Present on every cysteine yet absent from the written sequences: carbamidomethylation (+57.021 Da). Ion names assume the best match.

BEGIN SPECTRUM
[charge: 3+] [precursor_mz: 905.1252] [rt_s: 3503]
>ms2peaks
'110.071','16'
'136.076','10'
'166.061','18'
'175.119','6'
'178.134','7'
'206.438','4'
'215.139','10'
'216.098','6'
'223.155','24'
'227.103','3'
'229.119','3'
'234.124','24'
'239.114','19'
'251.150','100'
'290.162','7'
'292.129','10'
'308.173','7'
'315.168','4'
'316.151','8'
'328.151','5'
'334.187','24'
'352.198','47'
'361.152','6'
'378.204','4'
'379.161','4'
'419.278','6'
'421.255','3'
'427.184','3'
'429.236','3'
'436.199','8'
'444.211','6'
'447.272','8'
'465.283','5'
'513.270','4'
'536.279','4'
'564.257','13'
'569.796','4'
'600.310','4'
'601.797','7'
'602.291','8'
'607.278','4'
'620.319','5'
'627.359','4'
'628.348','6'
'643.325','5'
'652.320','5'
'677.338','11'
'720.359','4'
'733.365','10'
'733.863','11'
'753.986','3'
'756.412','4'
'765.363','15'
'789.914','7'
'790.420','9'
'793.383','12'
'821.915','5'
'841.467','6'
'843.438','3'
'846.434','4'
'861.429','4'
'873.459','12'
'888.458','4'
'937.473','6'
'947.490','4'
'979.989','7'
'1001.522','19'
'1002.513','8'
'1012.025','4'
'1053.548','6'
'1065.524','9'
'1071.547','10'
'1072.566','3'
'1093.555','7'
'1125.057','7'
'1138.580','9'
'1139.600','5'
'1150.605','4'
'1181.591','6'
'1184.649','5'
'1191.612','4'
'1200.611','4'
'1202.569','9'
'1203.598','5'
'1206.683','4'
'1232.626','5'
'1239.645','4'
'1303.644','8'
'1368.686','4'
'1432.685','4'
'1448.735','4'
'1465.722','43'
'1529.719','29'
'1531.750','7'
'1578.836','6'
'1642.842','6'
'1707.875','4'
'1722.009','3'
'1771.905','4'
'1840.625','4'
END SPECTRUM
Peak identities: 175.12 = y(1), 436.20 = y(3), 564.26 = y(4), 677.34 = y(5), 790.42 = y(6), 937.47 = y(7), 1065.52 = y(8), 1202.57 = y(9), 601.80 = y(9)^2, 1303.64 = y(10), 652.32 = y(10)^2, 1432.69 = y(11), 1529.72 = y(12), 765.36 = y(12)^2, 821.92 = y(13)^2, 1125.06 = y(18)^2, 1181.59 = y(19)^2, 251.15 = b(2), 352.20 = b(3), 465.28 = b(4), 628.35 = b(5), 756.41 = b(6), 843.44 = b(7), 1071.55 = b(9), 536.28 = b(9)^2, 1184.65 = b(10), 1139.60 = b(19)^2, 873.46 = y(7)-CH4SO, 1001.52 = y(8)-CH4SO, 1138.58 = y(9)-CH4SO, 569.80 = y(9)-CH4SO^2, 620.32 = y(10)-CH4SO^2, 1465.72 = y(12)-CH4SO, 733.37 = y(12)-CH4SO^2, 789.91 = y(13)-CH4SO^2, 334.19 = b(3)-H2O, 447.27 = b(4)-H2O, 1053.55 = b(9)-H2O, 223.16 = a(2), 215.14 = int. TI, 216.10 = int. QS, 227.10 = int. PE, 229.12 = int. VE, 239.11 = int. HT, 292.13 = int. YQ, 315.17 = int. QSV, 316.15 = int. SVE, 328.15 = int. PET, 361.15 = int. YQS-H2O, 378.20 = int. TIY, 379.16 = int. YQS, 429.24 = int. SVEL, 444.21 = int. QSVE, 110.07 = imm(H), 136.08 = imm(Y), 733.86 = y(12)-CH4SO^2 13C
ID: LHTIYQSVELPETHQM(+15.99)LLQTCR
Posterior probability: 0.90
PTMs: oxidation on M16
Chemical formula: C117H189N33O37S2
Mass error: +6.4 ppm
Intensity explained: 72%
Protein match: Short-chain specific acyl-CoA dehydrogenase, mitochondrial (ACADS, P16219)
Position in protein: 25-46
Taxon: Homo sapiens
Observed mass: 2712.354 Da

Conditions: Organism of origin: Homo sapiens. Sample conditions: clinical group: histologically normal; time: adult; material: rectum; extract: SDS-PAGE gel protein fractionation; method: gel fractionation, LTQ Orbitrap Elite; fraction: 18. Dissociation method: HCD.